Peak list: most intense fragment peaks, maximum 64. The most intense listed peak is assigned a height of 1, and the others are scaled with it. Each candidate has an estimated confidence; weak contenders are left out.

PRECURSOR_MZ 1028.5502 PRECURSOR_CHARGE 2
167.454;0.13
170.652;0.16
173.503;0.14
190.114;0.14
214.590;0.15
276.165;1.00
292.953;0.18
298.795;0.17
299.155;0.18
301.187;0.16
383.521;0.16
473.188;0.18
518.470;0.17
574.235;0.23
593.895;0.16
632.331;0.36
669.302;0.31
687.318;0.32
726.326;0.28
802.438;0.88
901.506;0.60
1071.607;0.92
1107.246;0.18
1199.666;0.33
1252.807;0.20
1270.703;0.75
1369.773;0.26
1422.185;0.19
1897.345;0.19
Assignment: TLDDELVAQGIVGIAGIDTR, 0.90
PTMs: none
Molecular formula: C88H150N24O32
Theoretical neutral mass: 2055.0848 Da
Share of listed intensity explained: 68%
Cleavages seen: 9 of 19
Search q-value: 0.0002
Protein: Carbamoyl phosphate synthase small chain (carA, I7G8A7)
Residues: 106-125
Protein's organism: Mycolicibacterium smegmatis
Precursor neutral mass: 2055.086 Da
Order taken from the database: T1-E5, G10-I11, G13-I14, A15-D18, T19-R20
Annotated peaks:
167.454;0.13 = none
170.652;0.16 = none
173.503;0.14 = none
190.114;0.14 = none
214.590;0.15 = none
276.165;1.00 = y_2
292.953;0.18 = none
298.795;0.17 = none
299.155;0.18 = none
301.187;0.16 = none
383.521;0.16 = none
473.188;0.18 = internal LDDE
518.470;0.17 = none
574.235;0.23 = b_5
593.895;0.16 = none
632.331;0.36 = y_6
669.302;0.31 = b_6-H2O
687.318;0.32 = b_6
726.326;0.28 = none
802.438;0.88 = y_8
901.506;0.60 = y_9
1071.607;0.92 = y_11
1107.246;0.18 = none
1199.666;0.33 = y_12
1252.807;0.20 = none
1270.703;0.75 = y_13
1369.773;0.26 = y_14
1422.185;0.19 = none
1897.345;0.19 = none

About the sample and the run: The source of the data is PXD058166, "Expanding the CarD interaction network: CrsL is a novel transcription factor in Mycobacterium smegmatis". Species: Mycolicibacterium smegmatis. Sample details: material: cells; genotype: CarD-FLAG; treatment: anhydrotetracycline induction; dose: 1 ng/mL anhydrotetracycline; time: stationary phase (24 h); medium: Middlebrook 7H9 with 0.2% glycerol and 0.05% Tween 80; extract: anti-FLAG immunoprecipitation eluate. Protease: trypsin. Precursors were fragmented using HCD; instrument: Orbitrap Fusion Lumos.